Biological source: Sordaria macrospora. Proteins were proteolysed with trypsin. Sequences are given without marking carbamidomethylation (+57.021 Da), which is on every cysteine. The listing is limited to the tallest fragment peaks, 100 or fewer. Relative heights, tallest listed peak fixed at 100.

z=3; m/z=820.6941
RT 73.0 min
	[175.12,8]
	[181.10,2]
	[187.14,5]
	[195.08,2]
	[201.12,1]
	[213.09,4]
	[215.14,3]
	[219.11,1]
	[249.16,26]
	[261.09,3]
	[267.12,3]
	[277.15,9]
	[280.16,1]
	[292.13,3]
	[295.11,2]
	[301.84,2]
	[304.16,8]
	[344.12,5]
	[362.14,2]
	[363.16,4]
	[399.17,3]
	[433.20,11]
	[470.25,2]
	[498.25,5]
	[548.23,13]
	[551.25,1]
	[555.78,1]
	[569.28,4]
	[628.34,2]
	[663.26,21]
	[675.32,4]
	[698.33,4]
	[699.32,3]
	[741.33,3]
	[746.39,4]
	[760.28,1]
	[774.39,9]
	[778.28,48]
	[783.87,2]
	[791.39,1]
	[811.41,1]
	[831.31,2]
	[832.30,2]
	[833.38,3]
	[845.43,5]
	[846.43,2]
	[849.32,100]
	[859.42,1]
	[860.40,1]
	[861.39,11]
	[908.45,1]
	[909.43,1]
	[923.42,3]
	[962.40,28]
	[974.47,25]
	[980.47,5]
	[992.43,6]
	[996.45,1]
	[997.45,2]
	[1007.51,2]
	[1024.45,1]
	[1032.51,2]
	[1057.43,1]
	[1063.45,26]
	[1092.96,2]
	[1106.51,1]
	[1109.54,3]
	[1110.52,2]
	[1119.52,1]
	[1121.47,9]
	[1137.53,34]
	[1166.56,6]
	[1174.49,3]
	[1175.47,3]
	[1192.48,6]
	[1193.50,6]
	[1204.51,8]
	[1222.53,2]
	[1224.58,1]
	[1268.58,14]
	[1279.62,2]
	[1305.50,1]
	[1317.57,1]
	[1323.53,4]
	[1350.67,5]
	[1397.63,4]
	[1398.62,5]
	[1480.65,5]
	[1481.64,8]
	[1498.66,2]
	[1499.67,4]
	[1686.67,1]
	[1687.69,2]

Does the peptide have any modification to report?
No modifications to list.

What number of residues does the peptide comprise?
Residues: 21.

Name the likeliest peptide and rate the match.
YIFGGHVAEYMETLADDDEER, 0.99

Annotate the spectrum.
849.32 (y7); 778.28 (y6); 1137.53 (b10); 962.40 (y8); 249.16 (a2); 1063.45 (y9); 974.47 (b9); 663.26 (y5); 1268.58 (b11); 548.23 (y4); 433.20 (y3); 277.15 (b2); 774.39 (b7); 304.16 (y2); 175.12 (y1); 1192.48 (y10); 1480.65 (b13-H2O); 187.14 (internal TL-CO); 344.12 (internal MET-H2O); 845.43 (b8); 675.32 (b6); 1397.63 (b12); 569.28 (b10^2); 1323.53 (y11); 1499.67 (b13 isotope); 1109.54 (a10); 1174.49 (y10-H2O); 261.09 (internal ME); 267.12 (internal YM-CO); 399.17 (internal FGGH); 215.14 (internal TL); 699.32 (b12^2); 1175.47 (y10-NH3); 1498.66 (b13); 832.30 (y7-NH3); 831.31 (y7-H2O); 362.14 (internal MET); 295.11 (internal YM); 1686.67 (y14); 1305.50 (y11-H2O); 1119.52 (b10-H2O); 760.28 (y6-H2O)
Likely interfering peptide: YQALWAQASEFEAK (2+), giving 292.13 (b2); 363.16 (b3); 909.43 (y8); 980.47 (y9); 1350.67 (y12)